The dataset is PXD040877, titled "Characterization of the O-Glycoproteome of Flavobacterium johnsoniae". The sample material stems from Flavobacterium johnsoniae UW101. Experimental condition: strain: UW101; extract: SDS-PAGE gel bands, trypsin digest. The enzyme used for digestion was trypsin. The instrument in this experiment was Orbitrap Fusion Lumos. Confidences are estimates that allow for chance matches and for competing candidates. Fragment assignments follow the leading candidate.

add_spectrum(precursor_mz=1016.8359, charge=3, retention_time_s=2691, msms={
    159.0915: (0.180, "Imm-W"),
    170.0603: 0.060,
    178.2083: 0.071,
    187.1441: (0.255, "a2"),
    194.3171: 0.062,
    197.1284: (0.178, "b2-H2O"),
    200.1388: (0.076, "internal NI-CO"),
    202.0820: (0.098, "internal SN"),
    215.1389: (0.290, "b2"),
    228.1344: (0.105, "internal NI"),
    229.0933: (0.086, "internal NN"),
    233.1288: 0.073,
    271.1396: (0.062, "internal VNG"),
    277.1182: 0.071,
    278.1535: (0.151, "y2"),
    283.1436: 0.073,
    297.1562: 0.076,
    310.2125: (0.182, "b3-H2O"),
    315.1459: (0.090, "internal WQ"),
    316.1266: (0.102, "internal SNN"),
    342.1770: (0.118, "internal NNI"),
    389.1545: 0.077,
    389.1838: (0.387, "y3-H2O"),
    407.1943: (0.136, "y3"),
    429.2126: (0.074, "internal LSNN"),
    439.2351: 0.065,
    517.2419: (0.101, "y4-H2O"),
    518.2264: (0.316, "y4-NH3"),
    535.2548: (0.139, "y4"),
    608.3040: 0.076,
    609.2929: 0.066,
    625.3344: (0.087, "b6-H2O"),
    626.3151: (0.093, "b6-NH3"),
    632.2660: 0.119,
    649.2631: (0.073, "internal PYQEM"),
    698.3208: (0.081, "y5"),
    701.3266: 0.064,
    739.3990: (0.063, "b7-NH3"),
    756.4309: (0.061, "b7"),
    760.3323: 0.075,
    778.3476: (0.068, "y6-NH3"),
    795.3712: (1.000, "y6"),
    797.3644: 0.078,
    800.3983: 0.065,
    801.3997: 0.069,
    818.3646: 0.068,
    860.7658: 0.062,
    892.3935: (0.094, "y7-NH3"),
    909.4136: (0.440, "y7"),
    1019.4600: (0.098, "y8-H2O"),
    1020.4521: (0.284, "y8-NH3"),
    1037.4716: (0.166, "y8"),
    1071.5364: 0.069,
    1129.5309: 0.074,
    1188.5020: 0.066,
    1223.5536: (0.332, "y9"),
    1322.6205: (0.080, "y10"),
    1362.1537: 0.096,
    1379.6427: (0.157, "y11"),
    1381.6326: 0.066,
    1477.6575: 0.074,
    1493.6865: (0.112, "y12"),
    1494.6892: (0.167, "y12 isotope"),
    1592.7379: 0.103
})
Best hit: LTLSNNIFYDKFVNGVWQNPYQEMK (secure)
Precursor error: +0.2 ppm
Intensity explained: 77%
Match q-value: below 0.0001
Protein match: T9SS type A sorting domain-containing protein (Fjoh_3777, A5FDD4)